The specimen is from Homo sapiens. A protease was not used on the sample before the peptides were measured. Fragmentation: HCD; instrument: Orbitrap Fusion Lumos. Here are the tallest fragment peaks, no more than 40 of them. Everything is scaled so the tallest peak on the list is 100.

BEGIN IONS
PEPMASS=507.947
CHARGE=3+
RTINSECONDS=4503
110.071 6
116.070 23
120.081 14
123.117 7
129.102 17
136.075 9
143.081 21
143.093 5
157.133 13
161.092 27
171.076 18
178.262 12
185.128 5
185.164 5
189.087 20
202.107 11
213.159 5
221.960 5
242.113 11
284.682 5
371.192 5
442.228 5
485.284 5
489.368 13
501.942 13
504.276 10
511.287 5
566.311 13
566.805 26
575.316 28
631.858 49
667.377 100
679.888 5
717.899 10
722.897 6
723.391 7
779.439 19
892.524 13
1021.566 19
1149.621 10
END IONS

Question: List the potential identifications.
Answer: STAIQELFKRISE
Estimated probability: 0.99

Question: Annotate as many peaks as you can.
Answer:
y11(2+): 667.377
y10(2+): 631.858
y9(2+): 575.316
a2: 161.092
y9-NH3(2+): 566.805
b2: 189.087
y8: 1021.566
y6: 779.439
b2-H2O: 171.076
imm F: 120.081
y9-H2O(2+): 566.311
y7: 892.524
precursor-H2O(3+): 501.942
AI-CO internal: 157.133
b3-H2O: 242.113
y12(2+): 717.899
y9: 1149.621
y4: 504.276
y8(2+): 511.287
AI internal: 185.128
IQE internal: 371.192
AIQE internal: 442.228

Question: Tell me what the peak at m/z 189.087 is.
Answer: The annotation at m/z 189.087 is b2, which stands for the first 2 residues (ST), charge 1+.

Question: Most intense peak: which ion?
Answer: The peak at m/z 667.377 is the ion y11(2+), which here means the last 11 residues (AIQELFKRISE), charge 2+.

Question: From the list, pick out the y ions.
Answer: y4, y6, y7, y8, y9, y10, y11 and y12.